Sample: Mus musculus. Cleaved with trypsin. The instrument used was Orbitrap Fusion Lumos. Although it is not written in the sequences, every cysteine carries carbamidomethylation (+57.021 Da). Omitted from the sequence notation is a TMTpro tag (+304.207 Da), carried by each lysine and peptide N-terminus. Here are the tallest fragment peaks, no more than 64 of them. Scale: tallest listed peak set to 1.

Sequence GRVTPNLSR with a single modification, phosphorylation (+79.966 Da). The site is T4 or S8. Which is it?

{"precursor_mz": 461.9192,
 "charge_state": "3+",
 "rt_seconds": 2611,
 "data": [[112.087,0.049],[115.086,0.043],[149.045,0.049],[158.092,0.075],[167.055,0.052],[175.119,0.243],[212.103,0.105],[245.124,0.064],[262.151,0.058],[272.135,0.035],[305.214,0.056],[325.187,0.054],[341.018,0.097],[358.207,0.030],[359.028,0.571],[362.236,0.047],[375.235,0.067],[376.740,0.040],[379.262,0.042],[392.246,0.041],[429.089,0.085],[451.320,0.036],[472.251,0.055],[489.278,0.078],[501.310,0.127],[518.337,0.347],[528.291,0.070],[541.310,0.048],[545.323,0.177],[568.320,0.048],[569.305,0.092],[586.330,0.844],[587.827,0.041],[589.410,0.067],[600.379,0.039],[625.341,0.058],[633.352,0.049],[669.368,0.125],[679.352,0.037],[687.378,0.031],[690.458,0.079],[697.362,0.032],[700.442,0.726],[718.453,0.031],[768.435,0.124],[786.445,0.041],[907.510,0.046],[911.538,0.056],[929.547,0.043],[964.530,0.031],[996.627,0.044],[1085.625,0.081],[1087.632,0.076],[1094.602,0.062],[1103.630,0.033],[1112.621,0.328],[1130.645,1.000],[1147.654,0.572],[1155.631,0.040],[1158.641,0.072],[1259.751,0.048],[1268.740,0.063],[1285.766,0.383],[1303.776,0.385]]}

Site: T4. Peptide: GRVT(+79.97)PNLSR. The modification must be on T4, not on S8, to fit y(3) at 375.235, y(4) at 489.278 and y(5) at 586.330.

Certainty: 0.99
Fragment annotation: 112.087 imm(R-NH3); 158.092 y(1)-NH3; 175.119 y(1); 245.124 y(2)-NH3; 262.151 y(2); 305.214 tag ion; 325.187 int(PNL); 358.207 y(3)-NH3; 362.236 b(1); 375.235 y(3); 472.251 y(4)-NH3; 489.278 y(4); 501.310 b(2)-NH3; 518.337 b(2); 568.320 y(5)-H2O; 569.305 y(5)-NH3; 586.330 y(5); 589.410 a(3); 600.379 b(3)-NH3; 669.368 y(6)-H3PO4; 700.442 b(4)-H3PO4; 768.435 y(7)-H3PO4; 911.538 b(6)-H3PO4